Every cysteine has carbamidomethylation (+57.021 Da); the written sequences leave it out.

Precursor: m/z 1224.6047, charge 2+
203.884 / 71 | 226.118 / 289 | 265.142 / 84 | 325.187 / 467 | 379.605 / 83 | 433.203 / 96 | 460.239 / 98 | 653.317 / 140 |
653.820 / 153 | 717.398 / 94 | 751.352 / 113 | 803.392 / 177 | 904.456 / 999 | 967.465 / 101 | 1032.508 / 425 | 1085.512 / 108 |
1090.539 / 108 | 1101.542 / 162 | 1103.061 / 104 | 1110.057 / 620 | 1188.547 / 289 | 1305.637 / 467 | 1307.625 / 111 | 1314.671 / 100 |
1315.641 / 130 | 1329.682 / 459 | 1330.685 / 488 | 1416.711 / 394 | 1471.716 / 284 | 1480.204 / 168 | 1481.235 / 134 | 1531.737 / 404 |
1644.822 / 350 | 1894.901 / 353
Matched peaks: 226.118 (int(PQ)), 325.187 (int(VPQ)), 433.203 (y3), 803.392 (b7), 904.456 (y7), 1032.508 (y8), 1101.542 (y19-NH3++), 1110.057 (y19++), 1329.682 (y11), 1330.685 (y11 isotope), 1416.711 (y12), 1531.737 (y13), 1644.822 (y14), 1894.901 (y16)
Match: EVPQVSYLDSPSLQPFQVEER selected as M+1
Estimated confidence: good, 90%
Share of listed intensity explained: 66% | Species: Homo sapiens | Precursor neutral mass: 2447.195 Da (M+1 peak) | Residues the ladder does not order: E1-V2, P3-V5, S6-Y7, P11-L13, P15-V18, E19-R21

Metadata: This sample is of Homo sapiens origin. Sample details: strain: U2OS; treatment: hydroxyurea; time: 2 h; extract: His10-SUMO-2 conjugate purification (denaturing). Protease for the digest: trypsin. Dissociation method: HCD.